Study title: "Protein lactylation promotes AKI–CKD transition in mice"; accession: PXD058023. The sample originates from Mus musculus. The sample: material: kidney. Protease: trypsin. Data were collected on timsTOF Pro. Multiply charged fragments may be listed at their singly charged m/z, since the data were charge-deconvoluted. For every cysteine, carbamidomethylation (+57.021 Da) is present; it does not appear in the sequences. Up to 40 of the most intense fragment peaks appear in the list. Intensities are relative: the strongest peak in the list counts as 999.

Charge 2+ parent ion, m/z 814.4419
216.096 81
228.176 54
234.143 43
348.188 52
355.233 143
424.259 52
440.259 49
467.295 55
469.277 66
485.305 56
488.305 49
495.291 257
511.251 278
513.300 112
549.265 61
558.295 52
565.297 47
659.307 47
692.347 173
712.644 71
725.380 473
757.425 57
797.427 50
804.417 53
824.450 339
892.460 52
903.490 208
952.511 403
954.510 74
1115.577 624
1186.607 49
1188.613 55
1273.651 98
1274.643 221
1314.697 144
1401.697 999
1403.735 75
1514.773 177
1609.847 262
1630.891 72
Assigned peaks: 234.143 is y_2 +SK; 348.188 is y_3 +N; 511.251 is y_4 +Y; 725.380 is y_5 +K(hib); 824.450 is y_6 +V; 952.511 is y_7 +Q; 1115.577 is y_8 +Y; 558.295 is y_8++; 1186.607 is y_9 +A; 1273.651 is y_10 +S; 1401.697 is y_11 +Q; 1514.773 is y_12 +I; 355.233 is b_3 +LIQ; 513.300 is b_5 +SA; 804.417 is b_7 +YQ; 903.490 is b_8 +V; 692.347 is y_11-H2O++; 424.259 is b_4-H2O; 495.291 is b_5-H2O; 485.305 is a_5; 216.096 is QS internal
Top candidate: LIQSAYQVK(hib)YNSK (fairly confident, 90%)
PTMs: hydroxyisobutyrylation on K9; Formula: C74H118N18O23; Calculated mass: 1626.8617 Da; Mass error: +4.6 ppm; Backbone bonds with an ion: 11 of 12; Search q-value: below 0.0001; Protein match: Ecotropic viral integration site 5 protein (Evi5, P97366); Protein positions: 394-406; Organism: Mus musculus; Measured neutral mass: 1626.869 Da; Order taken from the database: S12-K13